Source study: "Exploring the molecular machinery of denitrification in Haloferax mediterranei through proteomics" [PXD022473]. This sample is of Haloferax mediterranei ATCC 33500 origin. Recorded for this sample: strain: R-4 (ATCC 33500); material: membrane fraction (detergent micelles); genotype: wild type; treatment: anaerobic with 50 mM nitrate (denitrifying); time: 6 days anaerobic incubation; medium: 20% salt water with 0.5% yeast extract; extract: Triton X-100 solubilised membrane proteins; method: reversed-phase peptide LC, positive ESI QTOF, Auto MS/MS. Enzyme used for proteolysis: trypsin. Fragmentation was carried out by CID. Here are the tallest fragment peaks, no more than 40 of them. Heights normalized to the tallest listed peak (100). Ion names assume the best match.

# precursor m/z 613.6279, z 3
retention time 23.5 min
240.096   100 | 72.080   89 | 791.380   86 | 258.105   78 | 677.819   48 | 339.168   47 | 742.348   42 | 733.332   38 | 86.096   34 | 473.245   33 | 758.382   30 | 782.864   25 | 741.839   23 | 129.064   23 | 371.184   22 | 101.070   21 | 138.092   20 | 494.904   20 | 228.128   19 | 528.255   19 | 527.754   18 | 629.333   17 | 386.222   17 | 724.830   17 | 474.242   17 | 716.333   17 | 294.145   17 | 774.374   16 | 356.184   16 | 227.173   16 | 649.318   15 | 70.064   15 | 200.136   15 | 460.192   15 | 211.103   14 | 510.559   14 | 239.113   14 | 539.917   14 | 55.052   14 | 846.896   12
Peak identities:
386.222 → y3
473.245 → y4
629.333 → y6
758.382 → y7
649.318 → y12²⁺
677.819 → y13²⁺
741.839 → y14²⁺
494.904 → y14³⁺
791.380 → y15²⁺
258.105 → b2
716.333 → b7
371.184 → y7-NH3²⁺
733.332 → y14-NH3²⁺
782.864 → y15-NH3²⁺
846.896 → y16-NH3²⁺
240.096 → b2-H2O
339.168 → b3-H2O
70.064 → immonium P
72.080 → immonium V
101.070 → immonium Q
Proposed peptides:
1. EQVQGSSHEVEGVSPNR, 99%
Mods: none
Formula: C74H119N25O30
Mass error: +3.5 ppm
Matched intensity: 67%
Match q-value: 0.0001
From protein: Elongation factor 2 (tef2, I3R1H0)
Position in protein: 467-483
Protein's organism: Haloferax mediterranei
Neutral mass: 1837.862 Da
Residues the ladder does not order: E1-Q2, H8-V10, G12-V13, P15-R17